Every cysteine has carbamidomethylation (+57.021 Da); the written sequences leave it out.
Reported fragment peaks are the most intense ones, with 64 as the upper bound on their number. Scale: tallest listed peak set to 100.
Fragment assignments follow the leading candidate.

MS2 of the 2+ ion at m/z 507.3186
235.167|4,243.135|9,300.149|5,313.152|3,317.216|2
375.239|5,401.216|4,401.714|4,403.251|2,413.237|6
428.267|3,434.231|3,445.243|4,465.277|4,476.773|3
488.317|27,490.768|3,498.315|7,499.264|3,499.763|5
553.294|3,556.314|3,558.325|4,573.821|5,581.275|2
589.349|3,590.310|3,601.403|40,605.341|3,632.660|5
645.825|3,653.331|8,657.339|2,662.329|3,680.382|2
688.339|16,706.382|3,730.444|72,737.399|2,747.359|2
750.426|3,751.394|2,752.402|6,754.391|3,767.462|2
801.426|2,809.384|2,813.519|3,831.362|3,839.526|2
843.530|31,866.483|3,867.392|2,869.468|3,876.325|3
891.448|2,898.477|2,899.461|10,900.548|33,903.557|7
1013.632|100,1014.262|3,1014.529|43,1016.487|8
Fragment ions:
- 375.239: y2+ +K[+72.0211]R
- 488.317: y3+ +I
- 601.403: y4+ +I
- 730.444: y5+ +E
- 843.530: y6+ +I
- 900.548: y7+ +G
- 413.237: b4+
- 839.526: b7+ +IIK[+72.0211]
- 498.315: prec-H2O++
- 1013.632: prec+
Candidate: IGIEIIK[+72.0211]R (0.75)
Precursor neutral mass: 1012.623 Da

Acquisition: The sample derives from Mus musculus. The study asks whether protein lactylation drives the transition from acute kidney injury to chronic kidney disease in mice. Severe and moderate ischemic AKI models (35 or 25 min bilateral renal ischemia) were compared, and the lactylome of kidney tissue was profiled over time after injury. Proteins were subjected to digestion with trypsin. Spectra were acquired on timsTOF Pro. Processing: isotope clusters collapsed and converted to charge 1; other peaks left as measured.